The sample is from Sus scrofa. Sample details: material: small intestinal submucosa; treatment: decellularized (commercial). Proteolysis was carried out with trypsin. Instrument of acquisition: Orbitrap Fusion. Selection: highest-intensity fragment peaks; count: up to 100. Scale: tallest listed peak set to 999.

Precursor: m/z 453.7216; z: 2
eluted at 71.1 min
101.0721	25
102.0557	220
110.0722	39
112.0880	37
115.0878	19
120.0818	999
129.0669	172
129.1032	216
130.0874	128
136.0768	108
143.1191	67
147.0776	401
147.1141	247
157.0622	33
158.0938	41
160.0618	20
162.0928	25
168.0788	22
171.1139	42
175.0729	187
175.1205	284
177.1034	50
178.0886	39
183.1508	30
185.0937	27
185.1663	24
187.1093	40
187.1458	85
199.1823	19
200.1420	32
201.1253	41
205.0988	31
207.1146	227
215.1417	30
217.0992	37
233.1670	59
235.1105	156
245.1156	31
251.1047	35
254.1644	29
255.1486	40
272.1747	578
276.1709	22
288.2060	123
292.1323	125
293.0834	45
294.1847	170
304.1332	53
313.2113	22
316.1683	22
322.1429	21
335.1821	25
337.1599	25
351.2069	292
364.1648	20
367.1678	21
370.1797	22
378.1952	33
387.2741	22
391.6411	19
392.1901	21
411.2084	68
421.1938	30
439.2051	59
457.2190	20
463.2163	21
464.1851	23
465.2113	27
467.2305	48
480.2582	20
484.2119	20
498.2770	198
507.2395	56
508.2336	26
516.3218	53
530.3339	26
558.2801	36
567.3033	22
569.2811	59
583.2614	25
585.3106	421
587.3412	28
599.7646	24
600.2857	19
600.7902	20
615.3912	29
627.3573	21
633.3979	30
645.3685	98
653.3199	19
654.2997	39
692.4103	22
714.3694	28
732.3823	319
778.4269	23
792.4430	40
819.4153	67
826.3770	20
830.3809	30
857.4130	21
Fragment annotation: 147.1141: y1 | 294.1847: y2 | 351.2069: y3 | 498.2770: y4 | 585.3106: y5 | 732.3823: y6 | 819.4153: y7 | 175.0729: b2 | 322.1429: b3 | 129.1032: y1-H2O | 130.0874: y1-NH3 | 567.3033: y5-H2O | 714.3694: y6-H2O | 157.0622: b2-H2O | 304.1332: b3-H2O | 147.0776: a2 | 177.1034: int FG-CO | 205.0988: int FG | 207.1146: int SF-CO | 217.0992: int SF-H2O | 235.1105: int SF | 292.1323: int SFG | 439.2051: int FSFG | 120.0818: imm(F)
Proposed peptide: SSFSFGFK
Estimated probability: 99%
Not ruled out: n/a
Theoretical neutral mass: 905.4283 Da; Intensity explained: 55%; Bonds covered: 7 of 7; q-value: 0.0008; Observed mass: 905.429 Da; Order taken from the database: none